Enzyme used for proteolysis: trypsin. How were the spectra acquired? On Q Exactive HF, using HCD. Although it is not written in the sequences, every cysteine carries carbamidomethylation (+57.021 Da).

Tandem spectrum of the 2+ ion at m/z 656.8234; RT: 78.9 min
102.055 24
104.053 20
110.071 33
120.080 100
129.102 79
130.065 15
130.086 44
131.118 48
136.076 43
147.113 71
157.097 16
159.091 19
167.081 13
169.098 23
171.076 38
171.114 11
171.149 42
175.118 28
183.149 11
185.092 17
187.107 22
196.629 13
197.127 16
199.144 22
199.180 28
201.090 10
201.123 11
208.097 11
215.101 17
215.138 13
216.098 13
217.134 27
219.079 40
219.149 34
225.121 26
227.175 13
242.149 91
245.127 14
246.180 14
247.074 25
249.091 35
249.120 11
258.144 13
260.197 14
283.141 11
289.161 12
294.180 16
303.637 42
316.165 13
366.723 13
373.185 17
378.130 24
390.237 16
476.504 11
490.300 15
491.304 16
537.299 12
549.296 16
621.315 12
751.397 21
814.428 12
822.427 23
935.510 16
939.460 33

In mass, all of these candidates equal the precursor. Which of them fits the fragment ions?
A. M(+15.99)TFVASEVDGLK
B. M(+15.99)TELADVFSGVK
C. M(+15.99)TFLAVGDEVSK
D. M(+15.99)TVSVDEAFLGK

(B)
b and y ions with a match: 3 for A, 9 for B, 2 for C and 2 for D.

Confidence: confident
Assignments: 102.06 is Imm-E, 104.05 is Imm-M, 120.08 is Imm-F, 129.10 is y_1-18, 130.09 is y_1-17, 147.11 is y_1, 185.09 is b_2-64, 246.18 is y_2, 249.09 is b_2, 378.13 is b_3, 390.24 is y_4, 537.30 is y_5, 751.40 is y_7, 822.43 is y_8, 935.51 is y_9